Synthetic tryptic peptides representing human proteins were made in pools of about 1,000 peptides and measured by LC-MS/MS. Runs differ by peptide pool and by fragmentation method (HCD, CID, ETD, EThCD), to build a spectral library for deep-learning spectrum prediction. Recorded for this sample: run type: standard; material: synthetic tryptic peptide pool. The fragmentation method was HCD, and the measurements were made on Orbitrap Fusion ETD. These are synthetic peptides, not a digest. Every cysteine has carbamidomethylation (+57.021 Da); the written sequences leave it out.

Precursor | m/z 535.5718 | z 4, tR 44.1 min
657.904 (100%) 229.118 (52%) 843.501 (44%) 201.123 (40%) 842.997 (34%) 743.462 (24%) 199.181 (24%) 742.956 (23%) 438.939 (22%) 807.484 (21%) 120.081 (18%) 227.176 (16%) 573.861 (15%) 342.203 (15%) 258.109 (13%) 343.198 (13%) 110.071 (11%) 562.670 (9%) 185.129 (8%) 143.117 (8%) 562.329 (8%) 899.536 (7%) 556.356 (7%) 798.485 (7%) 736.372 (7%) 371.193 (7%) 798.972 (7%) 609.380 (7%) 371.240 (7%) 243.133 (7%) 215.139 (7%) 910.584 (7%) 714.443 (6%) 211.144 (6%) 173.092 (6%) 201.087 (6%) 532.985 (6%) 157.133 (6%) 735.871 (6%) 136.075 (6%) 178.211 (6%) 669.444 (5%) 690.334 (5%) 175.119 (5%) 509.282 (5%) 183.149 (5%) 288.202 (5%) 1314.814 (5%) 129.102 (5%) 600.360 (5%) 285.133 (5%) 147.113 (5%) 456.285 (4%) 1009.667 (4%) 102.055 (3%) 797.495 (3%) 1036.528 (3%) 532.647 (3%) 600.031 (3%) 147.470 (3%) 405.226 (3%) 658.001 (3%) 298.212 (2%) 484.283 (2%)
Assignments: 175.119 y1 +R, 371.240 y3 +PV, 556.356 y5 +GK, 669.444 y6 +L, 797.495 y7 +Q, 910.584 y8 +I, 1009.667 y9 +V, 573.861 y10²⁺ +H, 609.380 y11²⁺ +A, 1314.814 y12 +P, 657.904 y12²⁺, 438.939 y12³⁺, 714.443 y13²⁺ +I, 742.956 y14²⁺ +G, 807.484 y15²⁺ +E, 842.997 y16²⁺ +A, 562.329 y16³⁺, 899.536 y17²⁺ +L, 600.031 y17³⁺, 229.118 b2 +VE, 342.203 b3 +L, 798.485 y15-H2O²⁺, 798.972 y15-NH3²⁺, 201.123 a2, 157.133 int. LA-CO, 173.092 int. AE-CO, 183.149 int. IP-CO, 185.129 int. LA, 199.181 int. LL-CO, 201.087 int. AE, 211.144 int. IP, 215.139 int. EL-CO, 227.176 int. LL, 243.133 int. EL, 258.109 int. AEG, 298.212 int. LLA, 371.193 int. LAEG, 405.226 int. PAHV, 102.055 imm E, 110.071 imm H, 562.670 y16³⁺ isotope, 600.360 y17³⁺ isotope, 743.462 y14²⁺ isotope, 843.501 y16²⁺ isotope
Best candidate: VELLAEGIPAHVIQLGKPVR
Probability: 99%
Molecular formula: C98H167N27O26
Precursor mass error: +0.2 ppm
Backbone bonds with an ion: 16 of 19
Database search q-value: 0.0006